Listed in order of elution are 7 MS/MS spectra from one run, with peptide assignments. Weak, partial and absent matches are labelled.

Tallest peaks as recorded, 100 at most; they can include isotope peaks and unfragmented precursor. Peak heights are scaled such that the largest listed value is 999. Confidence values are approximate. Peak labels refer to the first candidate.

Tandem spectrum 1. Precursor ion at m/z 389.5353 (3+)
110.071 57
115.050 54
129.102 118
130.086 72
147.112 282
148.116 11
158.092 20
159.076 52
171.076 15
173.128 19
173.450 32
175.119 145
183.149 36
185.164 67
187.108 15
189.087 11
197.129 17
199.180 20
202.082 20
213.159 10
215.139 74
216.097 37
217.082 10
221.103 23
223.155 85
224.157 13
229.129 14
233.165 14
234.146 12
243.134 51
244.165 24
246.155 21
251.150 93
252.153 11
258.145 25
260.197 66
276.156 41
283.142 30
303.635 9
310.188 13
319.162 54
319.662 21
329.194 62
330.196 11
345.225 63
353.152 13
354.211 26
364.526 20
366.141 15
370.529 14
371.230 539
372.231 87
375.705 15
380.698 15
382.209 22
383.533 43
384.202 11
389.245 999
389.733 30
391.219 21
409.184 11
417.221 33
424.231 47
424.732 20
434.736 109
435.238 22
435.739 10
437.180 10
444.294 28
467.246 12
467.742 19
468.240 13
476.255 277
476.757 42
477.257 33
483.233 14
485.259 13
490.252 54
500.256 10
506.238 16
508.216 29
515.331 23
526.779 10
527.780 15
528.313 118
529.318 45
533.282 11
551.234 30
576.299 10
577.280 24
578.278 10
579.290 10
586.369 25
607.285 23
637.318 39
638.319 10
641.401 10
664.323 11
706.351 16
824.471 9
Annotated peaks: no ion series assigned
Putative peptide: no reliable match

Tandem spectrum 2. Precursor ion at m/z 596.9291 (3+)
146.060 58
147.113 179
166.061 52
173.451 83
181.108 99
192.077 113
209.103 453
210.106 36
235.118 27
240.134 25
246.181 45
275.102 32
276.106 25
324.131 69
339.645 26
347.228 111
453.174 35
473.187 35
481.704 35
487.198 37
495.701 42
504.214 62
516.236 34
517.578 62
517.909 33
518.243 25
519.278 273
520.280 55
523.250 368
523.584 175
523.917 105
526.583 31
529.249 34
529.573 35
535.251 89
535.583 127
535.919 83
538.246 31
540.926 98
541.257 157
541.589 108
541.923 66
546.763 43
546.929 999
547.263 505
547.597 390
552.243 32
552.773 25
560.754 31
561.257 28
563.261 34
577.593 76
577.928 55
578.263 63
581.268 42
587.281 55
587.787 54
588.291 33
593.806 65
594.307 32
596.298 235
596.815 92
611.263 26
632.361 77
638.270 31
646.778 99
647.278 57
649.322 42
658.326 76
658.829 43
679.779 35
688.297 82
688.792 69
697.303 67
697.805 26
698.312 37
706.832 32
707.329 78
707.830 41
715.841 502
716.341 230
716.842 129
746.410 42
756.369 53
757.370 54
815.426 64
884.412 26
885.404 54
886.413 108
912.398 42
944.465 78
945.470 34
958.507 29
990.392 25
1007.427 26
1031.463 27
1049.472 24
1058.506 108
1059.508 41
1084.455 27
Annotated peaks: no ion series assigned
Putative peptide: unidentified

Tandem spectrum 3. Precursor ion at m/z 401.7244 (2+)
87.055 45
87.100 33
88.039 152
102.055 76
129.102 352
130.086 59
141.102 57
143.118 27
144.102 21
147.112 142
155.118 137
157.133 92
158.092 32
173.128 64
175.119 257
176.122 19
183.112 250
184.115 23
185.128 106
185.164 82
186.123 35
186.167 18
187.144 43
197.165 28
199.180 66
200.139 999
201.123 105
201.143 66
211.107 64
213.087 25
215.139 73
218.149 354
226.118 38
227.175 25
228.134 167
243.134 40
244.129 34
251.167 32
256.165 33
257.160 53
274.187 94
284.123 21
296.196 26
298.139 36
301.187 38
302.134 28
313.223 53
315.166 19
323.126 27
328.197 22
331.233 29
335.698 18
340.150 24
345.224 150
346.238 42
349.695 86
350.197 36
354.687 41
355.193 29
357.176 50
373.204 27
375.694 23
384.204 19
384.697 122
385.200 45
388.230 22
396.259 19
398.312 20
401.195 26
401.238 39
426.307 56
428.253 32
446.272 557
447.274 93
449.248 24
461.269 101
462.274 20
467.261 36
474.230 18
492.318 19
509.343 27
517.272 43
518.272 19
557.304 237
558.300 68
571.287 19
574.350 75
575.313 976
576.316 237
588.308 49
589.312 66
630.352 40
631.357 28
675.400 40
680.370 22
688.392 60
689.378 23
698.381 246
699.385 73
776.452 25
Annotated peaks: 87.055 = a1; 102.055 = Imm-E; 158.092 = y1-NH3; 175.119 = y1; 176.122 = y1 13C; 200.139 = a2; 201.143 = a2 13C; 211.107 = b2-NH3; 215.139 = LE-CO internal; 228.134 = b2; 243.134 = LE internal; 257.160 = y2-NH3; 274.187 = y2; 284.123 = ETA-H2O internal; 302.134 = ETA internal; 328.197 = y3-NH3; 335.698 = y6-H2O 2+; 340.150 = b3-NH3; 345.224 = y3; 357.176 = b3; 446.272 = y4; 447.274 = y4 13C; 557.304 = y5-H2O; 575.313 = y5; 576.316 = y5 13C; 688.392 = y6
Putative peptide: NLETAVR (0.95)
Matched intensity: 50%; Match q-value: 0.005; Taxon: Enterocloster citroniae; Order not fixed by the main ion series: none

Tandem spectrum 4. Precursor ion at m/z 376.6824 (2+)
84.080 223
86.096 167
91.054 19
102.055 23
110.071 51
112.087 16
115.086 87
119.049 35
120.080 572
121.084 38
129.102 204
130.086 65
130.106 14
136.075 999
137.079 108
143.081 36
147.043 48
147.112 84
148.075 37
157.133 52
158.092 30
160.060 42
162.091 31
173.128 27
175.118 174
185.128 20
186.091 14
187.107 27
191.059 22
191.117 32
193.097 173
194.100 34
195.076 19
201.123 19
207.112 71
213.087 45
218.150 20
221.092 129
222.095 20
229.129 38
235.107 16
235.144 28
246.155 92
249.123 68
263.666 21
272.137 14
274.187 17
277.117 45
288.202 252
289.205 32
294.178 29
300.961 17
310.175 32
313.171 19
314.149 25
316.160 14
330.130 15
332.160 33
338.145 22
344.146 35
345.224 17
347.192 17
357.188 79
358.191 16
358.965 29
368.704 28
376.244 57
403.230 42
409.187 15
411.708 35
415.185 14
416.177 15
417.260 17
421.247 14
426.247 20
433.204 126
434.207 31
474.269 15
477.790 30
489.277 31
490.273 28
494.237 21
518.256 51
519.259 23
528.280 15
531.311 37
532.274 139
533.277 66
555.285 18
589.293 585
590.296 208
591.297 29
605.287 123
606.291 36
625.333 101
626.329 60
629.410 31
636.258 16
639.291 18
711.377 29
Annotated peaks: no ion series assigned
Putative peptide: unassigned

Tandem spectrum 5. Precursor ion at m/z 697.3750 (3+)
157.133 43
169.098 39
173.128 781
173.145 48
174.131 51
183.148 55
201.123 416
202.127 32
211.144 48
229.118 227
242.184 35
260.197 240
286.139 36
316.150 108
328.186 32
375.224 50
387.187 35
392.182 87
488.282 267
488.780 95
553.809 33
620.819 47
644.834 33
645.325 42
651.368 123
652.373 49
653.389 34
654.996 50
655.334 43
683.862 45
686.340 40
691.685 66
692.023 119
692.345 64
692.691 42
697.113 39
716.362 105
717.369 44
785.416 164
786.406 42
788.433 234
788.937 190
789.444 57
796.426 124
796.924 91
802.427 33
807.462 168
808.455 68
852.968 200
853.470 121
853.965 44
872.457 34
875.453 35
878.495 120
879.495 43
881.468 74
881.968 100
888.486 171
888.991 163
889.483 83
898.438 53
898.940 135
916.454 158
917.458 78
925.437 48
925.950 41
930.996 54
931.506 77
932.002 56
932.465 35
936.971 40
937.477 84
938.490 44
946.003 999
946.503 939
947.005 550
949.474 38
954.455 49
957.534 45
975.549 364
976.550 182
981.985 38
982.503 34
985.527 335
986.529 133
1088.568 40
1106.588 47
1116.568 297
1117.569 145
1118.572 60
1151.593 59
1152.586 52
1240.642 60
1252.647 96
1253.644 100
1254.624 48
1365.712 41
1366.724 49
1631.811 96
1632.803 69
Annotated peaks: no ion series assigned
Putative peptide: unidentified
A peptide near this m/z would explain some peaks: TVDALSRLEMPAGVYIDIK [z=3] - 201.123 = b2; 260.197 = y2; 316.150 = b3; 375.224 = y3; 387.187 = b4; 651.368 = y5; 807.462 = y7; 878.495 = y8; 975.549 = y9; 985.527 = b9; 1106.588 = y10; 1116.568 = b10

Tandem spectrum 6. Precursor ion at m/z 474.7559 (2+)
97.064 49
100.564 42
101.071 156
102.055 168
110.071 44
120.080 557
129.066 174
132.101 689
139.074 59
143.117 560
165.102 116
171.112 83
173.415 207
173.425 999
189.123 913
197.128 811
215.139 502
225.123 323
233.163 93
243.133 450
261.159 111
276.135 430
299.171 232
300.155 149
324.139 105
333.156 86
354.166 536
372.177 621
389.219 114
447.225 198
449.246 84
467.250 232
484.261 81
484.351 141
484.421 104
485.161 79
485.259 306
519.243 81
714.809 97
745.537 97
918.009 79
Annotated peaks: 101.071 = Imm-Q; 102.055 = a1; 120.080 = Imm-F; 132.101 = y1; 171.112 = y2-H2O; 189.123 = y2; 215.139 = a2; 225.123 = b2-H2O; 233.163 = IF-CO internal; 243.133 = b2; 261.159 = IF internal; 276.135 = FQ internal; 299.171 = y3-H2O; 300.155 = y3-NH3; 333.156 = FQG internal; 354.166 = b3-H2O; 372.177 = b3; 389.219 = IFQ internal; 447.225 = y4-NH3; 467.250 = b4-H2O; 485.259 = b4
Putative peptide: EIEIFQGL (0.95)
Matched intensity: 63%; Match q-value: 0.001; Order not fixed by the main ion series: E1-I2, F5-Q6

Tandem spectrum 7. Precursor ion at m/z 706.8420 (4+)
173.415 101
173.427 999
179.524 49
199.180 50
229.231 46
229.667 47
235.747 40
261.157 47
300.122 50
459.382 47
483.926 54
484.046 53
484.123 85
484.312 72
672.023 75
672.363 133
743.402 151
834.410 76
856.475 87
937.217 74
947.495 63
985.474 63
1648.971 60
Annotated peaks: no ion series assigned
Putative peptide: unknown

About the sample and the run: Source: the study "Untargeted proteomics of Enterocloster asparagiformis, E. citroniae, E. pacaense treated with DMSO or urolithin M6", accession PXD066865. Study of urolithin metabolism by gut Enterocloster species. Cultures of E. asparagiformis, E. citroniae and E. pacaense were treated with urolithin M6 or DMSO vehicle, and untargeted proteomics was used to find proteins induced by the urolithin, leading to a 10-hydroxy urolithin dehydroxylase operon (uxd). Experimental condition: material: cell lysate; treatment: vehicle (DMSO); time: 4 h. Protein digestion was performed with trypsin. The data come from Orbitrap Fusion.